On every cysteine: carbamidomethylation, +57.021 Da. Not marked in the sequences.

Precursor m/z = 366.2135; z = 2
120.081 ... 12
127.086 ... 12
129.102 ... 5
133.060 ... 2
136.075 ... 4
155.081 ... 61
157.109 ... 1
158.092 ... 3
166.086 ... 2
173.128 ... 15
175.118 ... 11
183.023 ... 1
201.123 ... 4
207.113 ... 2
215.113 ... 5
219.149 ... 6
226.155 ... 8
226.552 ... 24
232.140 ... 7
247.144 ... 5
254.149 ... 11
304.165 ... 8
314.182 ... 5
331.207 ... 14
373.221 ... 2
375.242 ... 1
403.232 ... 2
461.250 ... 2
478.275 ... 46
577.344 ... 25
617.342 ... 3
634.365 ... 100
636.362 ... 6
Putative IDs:
#1 PGVFVGR (0.99)
Modified residues: none; Precursor error: -0.2 ppm; Matched intensity: 84%; Bond coverage: 6 of 6; From protein: Membrane-associated Zn-dependent protease (Ferpe_1301, H9UCY5); Location: 390-396; Protein's organism: Fervidobacterium pennivorans; Observed mass: 730.412 Da; Specificity: one end was not made by the enzyme
Peaks accounted for:
120.081 ... 12 = Imm-F
127.086 ... 12 = a2
129.102 ... 5 = unassigned
133.060 ... 2 = unassigned
136.075 ... 4 = unassigned
155.081 ... 61 = b2
157.109 ... 1 = y1-H2O
158.092 ... 3 = y1-NH3
166.086 ... 2 = unassigned
173.128 ... 15 = unassigned
175.118 ... 11 = y1
183.023 ... 1 = unassigned
201.123 ... 4 = unassigned
207.113 ... 2 = unassigned
215.113 ... 5 = y2-NH3
219.149 ... 6 = int VF-CO
226.155 ... 8 = a3
226.552 ... 24 = unassigned
232.140 ... 7 = y2
247.144 ... 5 = int VF
254.149 ... 11 = b3
304.165 ... 8 = int GVF
314.182 ... 5 = y3-NH3
331.207 ... 14 = y3
373.221 ... 2 = unassigned
375.242 ... 1 = unassigned
403.232 ... 2 = int GVFV
461.250 ... 2 = y4-NH3
478.275 ... 46 = y4
577.344 ... 25 = y5
617.342 ... 3 = y6-NH3
634.365 ... 100 = y6
636.362 ... 6 = unassigned

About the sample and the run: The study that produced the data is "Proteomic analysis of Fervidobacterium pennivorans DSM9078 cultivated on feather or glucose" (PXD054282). The sample material stems from Fervidobacterium pennivorans DSM 9078. Conditions of this sample: strain: DSM 9078; genome: CP003260. Proteins were cut into peptides with trypsin. The spectra were recorded on Orbitrap Exploris 480.